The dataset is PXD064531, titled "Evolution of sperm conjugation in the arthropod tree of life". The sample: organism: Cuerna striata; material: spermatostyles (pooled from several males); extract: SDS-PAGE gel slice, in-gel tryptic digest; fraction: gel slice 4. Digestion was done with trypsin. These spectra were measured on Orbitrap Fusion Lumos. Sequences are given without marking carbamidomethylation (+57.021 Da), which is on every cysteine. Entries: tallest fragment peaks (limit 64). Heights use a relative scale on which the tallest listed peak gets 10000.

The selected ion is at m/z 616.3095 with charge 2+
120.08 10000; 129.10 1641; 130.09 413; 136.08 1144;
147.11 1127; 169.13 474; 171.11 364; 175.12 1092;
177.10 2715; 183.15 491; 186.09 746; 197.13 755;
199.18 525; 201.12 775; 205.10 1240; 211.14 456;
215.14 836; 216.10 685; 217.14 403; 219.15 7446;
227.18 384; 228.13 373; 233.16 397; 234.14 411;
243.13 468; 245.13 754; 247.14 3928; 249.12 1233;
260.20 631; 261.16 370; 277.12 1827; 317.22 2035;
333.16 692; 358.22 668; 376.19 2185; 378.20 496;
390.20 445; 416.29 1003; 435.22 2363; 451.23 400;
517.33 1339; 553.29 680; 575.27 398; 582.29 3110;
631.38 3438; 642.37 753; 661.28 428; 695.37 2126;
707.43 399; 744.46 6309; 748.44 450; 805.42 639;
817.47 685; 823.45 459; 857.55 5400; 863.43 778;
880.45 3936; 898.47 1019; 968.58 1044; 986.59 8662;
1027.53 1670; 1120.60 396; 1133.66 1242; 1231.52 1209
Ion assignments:
120.08: imm F
129.10: y1-H2O
130.09: y1-NH3
147.11: y1
177.10: a2
205.10: b2
234.14: y2
333.16: internal-FGQ
378.20: y4
435.22: y5
582.29: y6
695.37: y7
805.42: y8-H2O
863.43: y9-NH3
880.45: y9
1027.53: y10
ID: GFFGQLFGGSSK
Match probability: 99%
Not ruled out: none
Modified residues: none; Chemical formula: C58H82N14O16; Bonds covered: 8 of 11; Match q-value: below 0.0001; From protein: Soluble NSF attachment protein (g.36513, A0A1B6FRT2)